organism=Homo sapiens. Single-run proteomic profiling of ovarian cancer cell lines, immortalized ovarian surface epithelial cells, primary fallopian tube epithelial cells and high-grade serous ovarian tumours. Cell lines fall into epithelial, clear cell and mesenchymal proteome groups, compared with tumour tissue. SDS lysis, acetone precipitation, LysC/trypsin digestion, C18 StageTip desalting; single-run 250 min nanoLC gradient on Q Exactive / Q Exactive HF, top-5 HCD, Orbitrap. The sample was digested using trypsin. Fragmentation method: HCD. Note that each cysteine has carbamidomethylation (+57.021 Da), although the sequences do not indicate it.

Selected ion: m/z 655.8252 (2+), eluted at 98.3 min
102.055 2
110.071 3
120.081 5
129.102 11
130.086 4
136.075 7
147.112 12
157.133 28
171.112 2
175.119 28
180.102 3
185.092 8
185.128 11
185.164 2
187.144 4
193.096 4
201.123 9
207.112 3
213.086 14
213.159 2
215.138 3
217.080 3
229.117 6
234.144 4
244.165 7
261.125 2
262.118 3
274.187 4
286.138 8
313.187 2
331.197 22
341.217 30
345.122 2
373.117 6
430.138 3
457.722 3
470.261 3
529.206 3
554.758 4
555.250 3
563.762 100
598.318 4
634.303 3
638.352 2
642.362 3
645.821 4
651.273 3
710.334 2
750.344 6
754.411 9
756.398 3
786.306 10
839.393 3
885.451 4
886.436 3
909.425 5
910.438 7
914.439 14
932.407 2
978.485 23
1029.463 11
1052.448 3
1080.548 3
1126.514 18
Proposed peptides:
- ALPDCGVQEPPK, very strong
Modifications: only the fixed ones; Calculated mass: 1309.6336 Da; Measured neutral mass: 1309.636 Da; Order taken from the database: A1-L2, G6-V7
What each peak is:
- y1, 147.11
- y2, 244.17
- y3, 341.22
- y4, 470.26
- y5, 598.32
- y7, 754.41
- y8, 914.44
- y8^2, 457.72
- y9, 1029.46
- y10, 1126.51
- y10^2, 563.76
- b2, 185.13
- y1-H2O, 129.10
- y1-NH3, 130.09
- y10-H2O^2, 554.76
- y10-NH3^2, 555.25
- a2, 157.13
- internal PD-CO, 185.09
- internal PD, 213.09
- internal PDC, 373.12
- internal PDCG, 430.14
- internal PDCGV, 529.21
- imm E, 102.06